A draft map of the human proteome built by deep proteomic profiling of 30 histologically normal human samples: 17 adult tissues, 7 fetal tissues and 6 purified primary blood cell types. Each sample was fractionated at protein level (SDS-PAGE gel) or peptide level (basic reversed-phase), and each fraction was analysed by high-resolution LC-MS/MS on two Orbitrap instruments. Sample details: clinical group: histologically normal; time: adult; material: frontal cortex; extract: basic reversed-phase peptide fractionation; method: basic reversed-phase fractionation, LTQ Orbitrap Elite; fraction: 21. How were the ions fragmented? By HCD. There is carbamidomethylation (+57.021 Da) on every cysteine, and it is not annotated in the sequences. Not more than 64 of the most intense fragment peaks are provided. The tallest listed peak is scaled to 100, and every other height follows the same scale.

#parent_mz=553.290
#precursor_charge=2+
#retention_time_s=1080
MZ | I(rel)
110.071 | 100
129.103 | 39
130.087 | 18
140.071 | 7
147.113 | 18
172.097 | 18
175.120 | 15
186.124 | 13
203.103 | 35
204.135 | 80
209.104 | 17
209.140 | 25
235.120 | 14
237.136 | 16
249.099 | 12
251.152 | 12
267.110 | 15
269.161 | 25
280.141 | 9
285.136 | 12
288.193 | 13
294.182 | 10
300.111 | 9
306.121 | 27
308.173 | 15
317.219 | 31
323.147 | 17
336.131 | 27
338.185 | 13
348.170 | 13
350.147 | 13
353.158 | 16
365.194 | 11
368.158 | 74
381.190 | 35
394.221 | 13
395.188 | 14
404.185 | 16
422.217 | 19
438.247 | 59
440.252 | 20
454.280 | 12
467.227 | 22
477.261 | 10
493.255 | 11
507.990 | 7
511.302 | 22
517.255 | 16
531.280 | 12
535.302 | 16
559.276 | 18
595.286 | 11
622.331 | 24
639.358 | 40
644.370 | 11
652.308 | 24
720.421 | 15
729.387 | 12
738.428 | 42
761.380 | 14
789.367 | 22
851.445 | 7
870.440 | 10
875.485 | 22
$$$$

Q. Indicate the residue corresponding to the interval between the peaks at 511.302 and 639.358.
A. The difference is 128.056, which corresponds to glutamine (Q), residue mass 128.059.

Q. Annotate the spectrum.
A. 147.113 y1 +K; 204.135 y2 +G; 317.219 y3 +L; 454.280 y4 +H; 511.302 y5 +G; 639.358 y6 +Q; 738.428 y7 +V; 875.485 y8 +H; 438.247 y8++; 368.158 b3 +TEH; 467.227 b4 +V; 595.286 b5 +Q; 652.308 b6 +G; 789.367 b7 +H; 395.188 b7++; 129.103 y1-H2O; 130.087 y1-NH3; 186.124 y2-H2O; 622.331 y6-NH3; 350.147 b3-H2O; 203.103 a2; 209.140 internal HV-CO; 237.136 internal HV; 249.099 internal EH-H2O; 251.152 internal HL; 267.110 internal EH; 308.173 internal GHL; 323.147 internal QGH; 365.194 internal HVQ; 422.217 internal HVQG; 110.071 imm H

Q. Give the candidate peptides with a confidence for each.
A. TEHVQGHLGK
P(correct): 99%
Close rivals: none in contention

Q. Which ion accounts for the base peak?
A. That's imm H at m/z 110.071, in other words the immonium ion of histidine.

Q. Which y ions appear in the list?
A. y1, y2, y3, y4, y5, y6, y7 and y8.

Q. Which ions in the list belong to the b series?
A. b3, b4, b5, b6 and b7.